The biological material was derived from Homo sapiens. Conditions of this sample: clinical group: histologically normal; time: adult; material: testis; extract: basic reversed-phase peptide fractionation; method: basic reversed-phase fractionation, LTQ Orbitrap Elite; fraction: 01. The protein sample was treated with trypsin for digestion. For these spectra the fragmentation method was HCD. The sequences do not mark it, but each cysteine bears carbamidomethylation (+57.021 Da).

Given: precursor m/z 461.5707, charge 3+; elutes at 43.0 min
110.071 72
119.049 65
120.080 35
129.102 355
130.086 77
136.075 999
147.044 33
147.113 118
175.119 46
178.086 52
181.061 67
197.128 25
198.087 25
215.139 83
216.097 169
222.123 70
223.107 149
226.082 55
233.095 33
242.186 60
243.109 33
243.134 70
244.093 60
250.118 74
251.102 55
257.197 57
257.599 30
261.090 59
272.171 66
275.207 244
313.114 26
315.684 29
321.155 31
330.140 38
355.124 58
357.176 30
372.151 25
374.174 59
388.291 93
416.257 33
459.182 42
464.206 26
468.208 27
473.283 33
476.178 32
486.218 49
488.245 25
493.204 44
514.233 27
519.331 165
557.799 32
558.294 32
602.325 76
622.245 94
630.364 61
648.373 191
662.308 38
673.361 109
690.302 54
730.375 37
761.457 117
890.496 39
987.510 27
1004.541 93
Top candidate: YSQNELEMIKK
Confidence: very high
Mods: none
Elemental formula: C60H99N15O20S
Calculated monoisotopic mass: 1381.6912 Da
Error: -0.6 ppm
Matched intensity: 76%
Observed mass: 1381.690 Da
Residues whose order the peaks leave open: Y1-S2
Assigned peaks: 129.102 y1-18, 130.086 y1-17, 136.075 immonium Y, 147.113 y1, 198.087 internal SQ-18, 215.139 internal EL-28, 216.097 internal SQ, 223.107 a2, 226.082 internal NE-18, 233.095 b2-18, 242.186 internal IK, 243.109 internal QN, 243.134 internal EL, 244.093 internal NE, 251.102 b2, 257.197 y2-18, 261.090 internal EM, 275.207 y2, 315.684 y5-18(2+), 330.140 internal SQN, 357.176 internal NEL, 372.151 internal QNE, 374.174 internal LEM, 388.291 y3, 459.182 internal SQNE, 476.178 b4-17, 486.218 internal NELE, 493.204 b4, 519.331 y4, 557.799 y9-18(2+), 558.294 y9-17(2+), 622.245 b5, 630.364 y5-18, 648.373 y5, 761.457 y6, 890.496 y7, 987.510 y8-17, 1004.541 y8